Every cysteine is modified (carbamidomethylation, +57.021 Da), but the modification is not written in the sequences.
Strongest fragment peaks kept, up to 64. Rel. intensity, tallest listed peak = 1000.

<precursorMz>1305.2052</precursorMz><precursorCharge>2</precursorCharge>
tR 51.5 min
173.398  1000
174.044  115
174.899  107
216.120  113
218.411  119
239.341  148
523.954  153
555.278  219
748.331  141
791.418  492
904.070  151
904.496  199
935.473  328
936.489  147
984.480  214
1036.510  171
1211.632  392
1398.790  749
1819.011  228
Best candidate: INSEGAQVGELLPVGQILPTSTSVSL
Chance of being right: 0.60
Observed mass: 2608.396 Da
What each peak is: 791.418 = y8, 904.496 = y9, 1211.632 = b12, 1398.790 = y14, 1819.011 = b18

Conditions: The biological material was derived from Ferrimicrobium acidiphilum DSM 19497. Experimental condition: run type: fraction series; strain: DSM 19497; material: cells; fraction: basic reverse phase fraction 02. Digestion enzyme: trypsin. Precursors were fragmented using HCD; instrument: Orbitrap Fusion.